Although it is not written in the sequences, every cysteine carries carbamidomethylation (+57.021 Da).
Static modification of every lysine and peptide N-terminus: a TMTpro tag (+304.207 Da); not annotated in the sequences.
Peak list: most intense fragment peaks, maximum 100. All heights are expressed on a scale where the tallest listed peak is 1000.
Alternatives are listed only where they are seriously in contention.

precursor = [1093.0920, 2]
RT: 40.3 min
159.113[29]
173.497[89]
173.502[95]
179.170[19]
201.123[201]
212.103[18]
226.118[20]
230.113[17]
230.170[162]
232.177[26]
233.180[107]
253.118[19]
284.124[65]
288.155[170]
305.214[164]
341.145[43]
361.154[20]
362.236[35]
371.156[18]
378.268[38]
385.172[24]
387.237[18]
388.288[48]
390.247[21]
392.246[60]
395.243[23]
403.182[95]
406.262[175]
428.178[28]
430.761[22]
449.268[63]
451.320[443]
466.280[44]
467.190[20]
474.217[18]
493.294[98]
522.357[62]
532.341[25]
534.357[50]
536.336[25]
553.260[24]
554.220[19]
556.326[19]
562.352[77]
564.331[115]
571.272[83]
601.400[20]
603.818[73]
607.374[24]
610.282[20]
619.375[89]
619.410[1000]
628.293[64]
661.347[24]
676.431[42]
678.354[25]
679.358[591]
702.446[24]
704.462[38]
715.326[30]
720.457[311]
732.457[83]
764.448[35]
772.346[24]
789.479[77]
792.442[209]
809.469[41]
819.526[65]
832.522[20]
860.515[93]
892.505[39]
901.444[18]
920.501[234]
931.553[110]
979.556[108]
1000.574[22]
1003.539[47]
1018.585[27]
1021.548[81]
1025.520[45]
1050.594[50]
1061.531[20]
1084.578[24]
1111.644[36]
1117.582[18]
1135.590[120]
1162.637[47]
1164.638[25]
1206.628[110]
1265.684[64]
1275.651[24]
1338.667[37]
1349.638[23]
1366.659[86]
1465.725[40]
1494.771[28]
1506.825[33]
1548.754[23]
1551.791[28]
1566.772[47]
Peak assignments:
- 619.410: y3
- 679.358: b4
- 451.320: y1
- 720.457: y4
- 920.501: b6
- 792.442: b5
- 201.123: internal VT
- 406.262: b1
- 305.214: tag ion
- 1135.590: b8
- 564.331: b3
- 1206.628: b9
- 979.556: y6
- 493.294: b2
- 1366.659: b10
- 1021.548: b7
- 819.526: y5
- 1265.684: y9
- 522.357: y2
- 1050.594: y7
- 1566.772: b12
- 1003.539: b7-18
- 1465.725: b11
- 892.505: a6
- 378.268: a1
- 1338.667: a10
- 764.448: a5
- 1506.825: y11
- 536.336: a3
- 1164.638: y8
- 661.347: b4-18
- 1084.578: prec-17(2+)
- 702.446: y4-18
- 1548.754: b12-18
- 1349.638: b10-17
- 361.154: internal CVT
- 601.400: y3-18
- 1117.582: b8-18
- 212.103: internal QT-18
- 230.113: internal QT
Plausible peptides:
1. TSADLQTNACVTPAK	firm, 99%
PTMs: only the fixed ones
Elemental formula: C80[13C]14H159N21[15N]4O31S
Mass error: -0.5 ppm
Intensity explained: 63%
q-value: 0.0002
Protein match: Arsenite methyltransferase (As3mt, Q8VHT6)
Location: 23-37
Species: Rattus norvegicus

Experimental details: Sample source (organism): Rattus norvegicus. The proteins were cleaved with trypsin. Fragmentation by HCD; spectra measured on Orbitrap Fusion.